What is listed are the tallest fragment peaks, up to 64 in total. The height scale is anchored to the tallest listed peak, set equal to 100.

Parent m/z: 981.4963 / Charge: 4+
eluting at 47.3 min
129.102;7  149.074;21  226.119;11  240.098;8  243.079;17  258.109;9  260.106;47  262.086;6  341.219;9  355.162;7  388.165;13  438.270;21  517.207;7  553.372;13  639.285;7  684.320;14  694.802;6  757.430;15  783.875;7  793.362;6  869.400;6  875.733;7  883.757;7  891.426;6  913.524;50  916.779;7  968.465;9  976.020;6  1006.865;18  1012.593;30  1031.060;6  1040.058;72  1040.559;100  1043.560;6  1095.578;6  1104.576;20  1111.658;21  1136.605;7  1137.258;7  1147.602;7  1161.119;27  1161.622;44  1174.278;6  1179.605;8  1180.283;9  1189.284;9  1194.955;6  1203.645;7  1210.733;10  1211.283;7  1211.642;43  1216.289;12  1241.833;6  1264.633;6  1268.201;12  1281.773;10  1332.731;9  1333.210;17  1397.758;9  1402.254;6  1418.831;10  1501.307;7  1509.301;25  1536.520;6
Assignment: MQQENM(ox)KPQEQLTLEPYERDHAVVVGVYRPPPK [very high]
Modifications: oxidation on M6 | Elemental formula: C172H272N48O53S2 | Protein's organism: Homo sapiens | Observed mass: 3921.956 Da | Residues whose order the peaks leave open: N5-K7, P8-Q11, P16-D20, G26-V27, Y28-R29, P31-K33
Matched peaks:
y3 341.219
y4 438.270
y6 757.430
y8 913.524
y9 1012.593
y10 1111.658
y11 1210.733
y12 1281.773
y13 1418.831
y18²⁺ 1040.058
y19²⁺ 1104.576
y20²⁺ 1161.119
y21²⁺ 1211.642
y22²⁺ 1268.201
y26²⁺ 1509.301
y32³⁺ 1264.633
b2 260.106
b3 388.165
b4 517.207
b11²⁺ 694.802
y1-H2O 129.102
y18-H2O²⁺ 1031.060
y19-H2O²⁺ 1095.578
b2-NH3 243.079
b13-NH3²⁺ 793.362
int. PQ 226.119
int. QE-H2O 240.098
int. QE 258.109
int. NM(ox) 262.086
int. PQE 355.162
y18²⁺ M+1 1040.559
y20²⁺ M+1 1161.622

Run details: The biological material was derived from Homo sapiens. Sample conditions: clinical group: histologically normal; time: fetal; material: ovary; extract: basic reversed-phase peptide fractionation; method: basic reversed-phase fractionation, LTQ Orbitrap Elite; fraction: 10. Peptides were generated by digestion with trypsin. Fragmentation mode: HCD.